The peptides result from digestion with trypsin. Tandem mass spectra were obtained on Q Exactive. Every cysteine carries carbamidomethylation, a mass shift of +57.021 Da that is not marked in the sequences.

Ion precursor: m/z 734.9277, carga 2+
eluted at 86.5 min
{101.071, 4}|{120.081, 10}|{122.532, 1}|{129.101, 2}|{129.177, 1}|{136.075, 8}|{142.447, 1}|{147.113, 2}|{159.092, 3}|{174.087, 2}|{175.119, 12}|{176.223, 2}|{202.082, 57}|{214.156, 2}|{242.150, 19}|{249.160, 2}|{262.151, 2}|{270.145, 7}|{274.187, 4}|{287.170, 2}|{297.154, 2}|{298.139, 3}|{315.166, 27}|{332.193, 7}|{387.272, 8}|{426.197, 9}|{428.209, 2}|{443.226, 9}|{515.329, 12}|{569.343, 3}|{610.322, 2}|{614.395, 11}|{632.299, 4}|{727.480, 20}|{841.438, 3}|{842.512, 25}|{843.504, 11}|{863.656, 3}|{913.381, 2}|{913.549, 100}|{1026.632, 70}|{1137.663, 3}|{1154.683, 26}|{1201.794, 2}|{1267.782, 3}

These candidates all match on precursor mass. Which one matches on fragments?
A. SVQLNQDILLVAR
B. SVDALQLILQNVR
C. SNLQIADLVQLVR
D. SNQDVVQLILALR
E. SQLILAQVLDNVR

The answer is C.

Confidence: 0.99
Ions assigned: 913.549 is y8 | 1026.632 is y9 | 202.082 is b2 | 315.166 is b3 | 1154.683 is y10 | 842.512 is y7 | 727.480 is y6 | 242.150 is internal-LQ | 175.119 is y1 | 515.329 is y4 | 614.395 is y5 | 443.226 is b4 | 426.197 is b4-17 | 387.272 is y3 | 274.187 is y2 | 101.071 is immonium Q | 569.343 is y10-17^2 | 1137.663 is y10-17 | 1267.782 is y11 | 298.139 is b3-17 | 610.322 is b6-17 | 174.087 is a2 | 214.156 is internal-LQ-28 | 287.170 is a3 | 297.154 is b3-18